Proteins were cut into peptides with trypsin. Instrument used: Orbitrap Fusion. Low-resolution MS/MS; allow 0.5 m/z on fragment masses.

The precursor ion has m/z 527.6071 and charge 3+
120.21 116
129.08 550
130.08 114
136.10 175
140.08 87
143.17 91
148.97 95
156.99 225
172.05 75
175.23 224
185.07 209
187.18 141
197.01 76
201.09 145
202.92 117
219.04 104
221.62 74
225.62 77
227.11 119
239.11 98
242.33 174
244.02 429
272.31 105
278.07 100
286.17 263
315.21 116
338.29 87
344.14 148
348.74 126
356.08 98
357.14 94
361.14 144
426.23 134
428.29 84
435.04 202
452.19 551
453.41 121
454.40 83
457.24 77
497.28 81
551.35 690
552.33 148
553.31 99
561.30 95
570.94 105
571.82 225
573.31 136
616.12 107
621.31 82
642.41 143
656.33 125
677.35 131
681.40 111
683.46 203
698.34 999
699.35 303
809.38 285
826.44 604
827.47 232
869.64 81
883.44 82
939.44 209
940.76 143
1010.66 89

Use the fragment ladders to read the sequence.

A neutral mass of 1579.799 Da follows from the precursor at m/z 527.6071 with charge 3+.

The y ladder begins at 19.018 (water plus a proton) and is read from the C-terminus:
y1 175.23: +156.21 = R
y2 338.29: +163.06 = Y
y3 452.19: +113.90 = N
y4 551.35: +99.16 = V
y5 698.34: +146.99 = F
y6 826.44: +128.10 = K/Q
y7 939.44: +113.00 = L/I
y8 1010.66: +71.22 = A
What remains between the final y ion and the whole peptide (MH+)? 570.15 = a gap of unknown composition

b ions read from the N-terminal end; the starting point is a proton (1.007):
b 129.08: +128.07 = possibly K/Q, or A + G (order not shown)
b 244.02: +114.94 = D
b 642.41: +398.39 = a gap of unknown composition
b 883.44: +241.03 = possibly K/Q + L/I (order not shown)

Given the precursor mass, the b ion at 244.02 and the y ion at 1010.66 break bonds that are 327.13 apart: a gap of unknown composition

Partial sequence: {128.07}D{327.13}AL(K/Q)FVNYR. Each L may be isoleucine.

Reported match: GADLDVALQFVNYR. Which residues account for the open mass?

- GA: calculated 128.059, observed 128.07
- LDV: calculated 327.179, observed 327.13
Calculated mass 1579.799 Da; observed 1579.799 Da.

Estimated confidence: 99%
Matched peaks: {"y1": 175.23, "y2": 338.29, "y3": 452.19, "y4": 551.35, "y5": 698.34, "y6": 826.44, "y7": 939.44, "y8": 1010.66, "b2": 129.08, "b3": 244.02, "b7": 642.41, "b9": 883.44, "y5-17": 681.40, "y6-17": 809.38, "immonium F": 120.21, "immonium Y": 136.10, "y4 isotope": 552.33, "y5 isotope": 699.35, "y6 isotope": 827.47}